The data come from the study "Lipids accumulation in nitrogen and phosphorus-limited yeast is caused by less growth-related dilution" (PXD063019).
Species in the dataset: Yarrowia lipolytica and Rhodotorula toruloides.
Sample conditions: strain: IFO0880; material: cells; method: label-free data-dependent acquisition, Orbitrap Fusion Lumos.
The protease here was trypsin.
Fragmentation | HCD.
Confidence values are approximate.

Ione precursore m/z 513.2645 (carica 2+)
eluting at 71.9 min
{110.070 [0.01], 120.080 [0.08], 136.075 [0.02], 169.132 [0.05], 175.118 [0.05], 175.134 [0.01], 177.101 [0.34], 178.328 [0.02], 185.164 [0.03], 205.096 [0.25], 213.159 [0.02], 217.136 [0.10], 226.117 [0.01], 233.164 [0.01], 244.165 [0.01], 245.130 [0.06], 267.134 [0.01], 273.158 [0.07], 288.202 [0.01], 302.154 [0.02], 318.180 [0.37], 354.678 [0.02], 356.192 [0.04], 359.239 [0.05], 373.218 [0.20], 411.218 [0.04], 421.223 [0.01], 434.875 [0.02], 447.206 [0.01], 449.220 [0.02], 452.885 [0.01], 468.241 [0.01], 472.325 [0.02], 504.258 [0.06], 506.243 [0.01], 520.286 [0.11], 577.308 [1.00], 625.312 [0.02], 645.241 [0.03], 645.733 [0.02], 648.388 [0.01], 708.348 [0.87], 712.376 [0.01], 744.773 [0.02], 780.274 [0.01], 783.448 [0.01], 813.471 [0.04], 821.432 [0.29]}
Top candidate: GFLMGFPTR
Certainty: almost certain
Precursor error: -1.9 ppm
Share of listed intensity explained: 87%
Cleavages seen: 6 of 8
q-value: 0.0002
Observed mass: 1024.514 Da
Order not fixed by the main ion series: G1-F2, P7-T8
Ions assigned: 175.118 y1, 373.218 y3, 520.286 y4, 577.308 y5, 708.348 y6, 354.678 y6²⁺, 821.432 y7, 411.218 y7²⁺, 205.096 b2, 318.180 b3, 449.220 b4, 506.243 b5, 356.192 y3-NH3, 177.101 a2, 421.223 a4, 504.258 parent-H2O²⁺, 217.136 LM-CO internal, 245.130 LM internal, 302.154 LMG internal, 120.080 imm. F